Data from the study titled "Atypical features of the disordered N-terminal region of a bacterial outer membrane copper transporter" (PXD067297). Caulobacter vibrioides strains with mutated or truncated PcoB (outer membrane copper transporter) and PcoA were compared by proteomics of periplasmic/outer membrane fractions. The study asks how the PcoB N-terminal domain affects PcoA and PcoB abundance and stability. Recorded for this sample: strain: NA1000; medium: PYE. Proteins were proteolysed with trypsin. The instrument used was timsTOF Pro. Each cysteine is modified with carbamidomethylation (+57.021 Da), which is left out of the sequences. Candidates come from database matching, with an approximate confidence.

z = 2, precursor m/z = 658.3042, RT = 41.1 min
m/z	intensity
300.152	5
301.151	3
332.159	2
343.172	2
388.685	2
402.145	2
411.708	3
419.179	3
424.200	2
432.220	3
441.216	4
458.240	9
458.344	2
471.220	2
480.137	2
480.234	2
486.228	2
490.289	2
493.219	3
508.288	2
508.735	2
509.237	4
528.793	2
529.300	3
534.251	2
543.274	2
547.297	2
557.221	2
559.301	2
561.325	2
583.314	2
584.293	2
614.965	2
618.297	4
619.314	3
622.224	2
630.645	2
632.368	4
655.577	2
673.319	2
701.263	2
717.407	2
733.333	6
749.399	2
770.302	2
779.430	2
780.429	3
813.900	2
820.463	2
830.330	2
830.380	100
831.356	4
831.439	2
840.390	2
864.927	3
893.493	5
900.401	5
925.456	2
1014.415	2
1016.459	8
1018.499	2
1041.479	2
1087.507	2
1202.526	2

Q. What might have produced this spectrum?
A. LDAWPDWAEGR
Probability correct: 99%

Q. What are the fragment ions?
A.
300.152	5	b3
301.151	3	n/a
332.159	2	n/a
343.172	2	y3-18
388.685	2	n/a
402.145	2	n/a
411.708	3	n/a
419.179	3	n/a
424.200	2	n/a
432.220	3	y4
441.216	4	n/a
458.240	9	a4
458.344	2	n/a
471.220	2	n/a
480.137	2	n/a
480.234	2	n/a
486.228	2	b4
490.289	2	n/a
493.219	3	n/a
508.288	2	n/a
508.735	2	y8^2+
509.237	4	n/a
528.793	2	n/a
529.300	3	n/a
534.251	2	n/a
543.274	2	n/a
547.297	2	n/a
557.221	2	n/a
559.301	2	n/a
561.325	2	n/a
583.314	2	n/a
584.293	2	n/a
614.965	2	n/a
618.297	4	y5
619.314	3	n/a
622.224	2	n/a
630.645	2	n/a
632.368	4	n/a
655.577	2	n/a
673.319	2	n/a
701.263	2	n/a
717.407	2	n/a
733.333	6	y6
749.399	2	n/a
770.302	2	n/a
779.430	2	n/a
780.429	3	n/a
813.900	2	n/a
820.463	2	n/a
830.330	2	n/a
830.380	100	y7
831.356	4	n/a
831.439	2	n/a
840.390	2	n/a
864.927	3	n/a
893.493	5	n/a
900.401	5	n/a
925.456	2	n/a
1014.415	2	n/a
1016.459	8	y8
1018.499	2	n/a
1041.479	2	n/a
1087.507	2	y9
1202.526	2	y10

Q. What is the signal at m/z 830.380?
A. m/z 830.380 is identified as y7, representing the last 7 residues (PDWAEGR), charge 1+.

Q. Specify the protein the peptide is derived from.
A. Chromosome replication regulator protein HdaA (hdaA, A0A0H3C884), residues 33 to 43.

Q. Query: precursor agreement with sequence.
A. The mass error is -4.1 ppm, as the calculated m/z is 658.3069.

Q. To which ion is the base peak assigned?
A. The peak at m/z 830.380 comes from y7, that is, the last 7 residues (PDWAEGR), charge 1+.